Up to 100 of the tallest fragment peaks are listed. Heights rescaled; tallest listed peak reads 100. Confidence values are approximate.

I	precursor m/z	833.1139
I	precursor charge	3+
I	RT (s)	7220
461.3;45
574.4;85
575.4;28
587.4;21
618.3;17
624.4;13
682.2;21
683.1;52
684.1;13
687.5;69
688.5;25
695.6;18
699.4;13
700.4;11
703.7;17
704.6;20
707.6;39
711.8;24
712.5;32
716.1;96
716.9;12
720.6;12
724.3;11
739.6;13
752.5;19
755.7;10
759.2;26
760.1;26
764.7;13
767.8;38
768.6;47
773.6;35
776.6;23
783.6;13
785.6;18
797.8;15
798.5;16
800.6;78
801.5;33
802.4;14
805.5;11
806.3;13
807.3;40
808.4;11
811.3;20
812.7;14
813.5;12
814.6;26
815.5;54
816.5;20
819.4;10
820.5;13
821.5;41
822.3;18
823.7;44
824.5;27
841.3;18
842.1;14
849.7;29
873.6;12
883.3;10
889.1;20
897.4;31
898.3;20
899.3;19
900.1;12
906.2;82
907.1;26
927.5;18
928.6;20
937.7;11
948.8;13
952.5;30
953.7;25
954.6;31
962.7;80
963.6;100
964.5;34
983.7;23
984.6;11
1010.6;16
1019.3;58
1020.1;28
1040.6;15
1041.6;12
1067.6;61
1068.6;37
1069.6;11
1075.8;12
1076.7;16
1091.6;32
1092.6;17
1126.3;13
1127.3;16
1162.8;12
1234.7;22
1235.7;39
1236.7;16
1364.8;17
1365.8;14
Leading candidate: FIHLLQAEDPNQQYLILNTAR, 99%
Mods: none; Formula: C113H177N31O33; Precursor mass error: +2.9 ppm; Share of listed intensity explained: 44%; Stretches of unproven order: F1-L5, A7-E8, P10-Q12, N18-R21
Ion assignments: 461.3: y4 | 574.4: y5 | 687.5: y6 | 800.6: y7 | 963.6: y8 | 1091.6: y9 | 716.1: y12²⁺ | 773.6: y13²⁺ | 873.6: y15²⁺ | 937.7: y16²⁺ | 624.4: b5 | 752.5: b6 | 952.5: b8 | 1067.6: b9 | 767.8: b13²⁺ | 849.7: b14²⁺ | 906.2: b15²⁺ | 962.7: b16²⁺ | 1019.3: b17²⁺ | 805.5: b7-H2O | 575.4: y5 13C | 688.5: y6 13C | 801.5: y7 13C | 964.5: y8 13C | 1068.6: b9 13C | 1092.6: y9 13C

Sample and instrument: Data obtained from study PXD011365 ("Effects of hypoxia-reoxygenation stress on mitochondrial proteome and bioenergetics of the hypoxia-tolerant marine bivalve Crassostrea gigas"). This sample is of Magallana gigas origin. Recorded for this sample: material: gill mitochondria; extract: phosphoprotein-enriched mitochondrial proteins. Peptides were produced with trypsin as the protease. Note that fragmentation was by CID. Fragment m/z values are accurate only to about 0.5.